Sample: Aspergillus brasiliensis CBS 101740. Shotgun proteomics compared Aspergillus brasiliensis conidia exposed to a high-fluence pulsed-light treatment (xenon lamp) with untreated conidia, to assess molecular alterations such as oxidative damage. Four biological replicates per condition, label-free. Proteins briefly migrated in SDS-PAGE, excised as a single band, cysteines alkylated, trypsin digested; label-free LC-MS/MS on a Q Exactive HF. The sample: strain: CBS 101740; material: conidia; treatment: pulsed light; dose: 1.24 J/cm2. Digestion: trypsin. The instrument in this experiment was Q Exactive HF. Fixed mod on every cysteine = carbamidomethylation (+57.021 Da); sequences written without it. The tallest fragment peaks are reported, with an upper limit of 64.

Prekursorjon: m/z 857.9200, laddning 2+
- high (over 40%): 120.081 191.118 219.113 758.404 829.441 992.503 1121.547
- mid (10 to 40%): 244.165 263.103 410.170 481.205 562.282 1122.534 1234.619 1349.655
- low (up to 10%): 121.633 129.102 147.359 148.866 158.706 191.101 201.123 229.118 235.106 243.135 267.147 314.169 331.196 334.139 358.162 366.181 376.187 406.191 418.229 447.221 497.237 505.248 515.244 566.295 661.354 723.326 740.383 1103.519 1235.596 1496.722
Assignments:
a2: 201.123
b2: 229.118
b3: 366.181
b5: 566.295
y5: 661.354
y11: 1349.655
Sequence: DIHSLCLTNSHVYR
ID confidence: 90%
Elemental formula: C73H115N23O23S; Calculated monoisotopic mass: 1713.8257 Da; Explained intensity: 6%; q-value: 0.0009; Precursor neutral mass: 1713.825 Da; Residues the ladder does not order: D1-I2, S4-L5, C6-N9, S10-R14